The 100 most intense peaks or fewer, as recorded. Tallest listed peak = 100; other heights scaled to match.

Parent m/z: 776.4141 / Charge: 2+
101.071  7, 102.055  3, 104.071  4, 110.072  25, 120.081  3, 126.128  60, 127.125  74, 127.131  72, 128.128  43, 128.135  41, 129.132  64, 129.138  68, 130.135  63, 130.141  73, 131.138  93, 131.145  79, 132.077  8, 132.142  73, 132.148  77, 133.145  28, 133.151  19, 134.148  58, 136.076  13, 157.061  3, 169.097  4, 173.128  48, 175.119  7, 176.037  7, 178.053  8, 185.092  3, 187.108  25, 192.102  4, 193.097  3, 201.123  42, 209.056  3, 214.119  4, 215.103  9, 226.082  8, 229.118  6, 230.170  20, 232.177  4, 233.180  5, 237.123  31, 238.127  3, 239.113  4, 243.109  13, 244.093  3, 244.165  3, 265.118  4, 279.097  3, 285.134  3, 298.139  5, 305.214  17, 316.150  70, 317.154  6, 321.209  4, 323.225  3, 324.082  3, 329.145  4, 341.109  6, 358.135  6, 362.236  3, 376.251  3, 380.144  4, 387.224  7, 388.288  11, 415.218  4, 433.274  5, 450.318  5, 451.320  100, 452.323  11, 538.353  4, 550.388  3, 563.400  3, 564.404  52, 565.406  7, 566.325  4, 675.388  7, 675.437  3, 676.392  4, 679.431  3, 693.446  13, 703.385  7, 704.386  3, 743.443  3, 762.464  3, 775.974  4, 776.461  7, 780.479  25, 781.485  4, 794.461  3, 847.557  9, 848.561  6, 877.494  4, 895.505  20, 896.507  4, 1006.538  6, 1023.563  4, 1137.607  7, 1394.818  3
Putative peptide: SLDVNQDSELK(+304.21) [very high, 99%]
Modifications: a TMTpro tag on K11
Calculated monoisotopic mass: 1550.8113 Da
Share of listed intensity explained: 83%
Cleavages seen: 9 of 10
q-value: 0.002
Source protein: Protein S100-A13 (S100A13, Q99584)
Location: 62-72
Neutral mass: 1550.814 Da
Peak identities: [(451.320, "y1"), (131.138, "reporter"), (131.145, "reporter"), (132.148, "reporter"), (127.125, "reporter"), (132.142, "reporter"), (130.141, "reporter"), (127.131, "reporter"), (316.150, "b3"), (129.138, "reporter"), (129.132, "reporter"), (130.135, "reporter"), (126.128, "reporter"), (134.148, "reporter"), (564.404, "y2"), (173.128, "a2"), (128.128, "reporter"), (201.123, "b2"), (128.135, "reporter"), (133.145, "reporter"), (780.479, "y4"), (187.108, "internal DV-CO"), (895.505, "y5"), (133.151, "reporter"), (305.214, "intact tag"), (693.446, "y3"), (243.109, "internal NQ"), (452.323, "y1 isotope"), (215.103, "internal DV"), (565.406, "y2 isotope"), (101.071, "Q immonium"), (1137.607, "y7"), (387.224, "a4"), (358.135, "internal NQD"), (317.154, "b3 isotope"), (1006.538, "y6-NH3"), (229.118, "internal LD"), (298.139, "b3-H2O"), (1023.563, "y6"), (329.145, "internal DVN"), (896.507, "y5 isotope"), (415.218, "b4"), (781.485, "y4 isotope"), (214.119, "internal VN"), (877.494, "y5-H2O"), (102.055, "E immonium"), (244.093, "internal QD"), (675.437, "y3-H2O"), (762.464, "y4-H2O")]

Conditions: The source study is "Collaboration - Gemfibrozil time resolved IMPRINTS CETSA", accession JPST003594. The sample was taken from Homo sapiens. Time-resolved IMPRINTS-CETSA (thermal shift proteomics) study of PC3 prostate cancer cells treated with 1 mM gemfibrozil, to find proteins whose thermal stability changes over time after treatment. DMSO control and four treatment times (30 min, 2 h, 6 h, 12 h) in three biological replicates were TMT16-multiplexed per heating temperature and fractionated before LC-MS. Sample details: strain: PC3; fraction: 18. Proteins were digested with trypsin. Note that the data were acquired on Q Exactive with HCD fragmentation.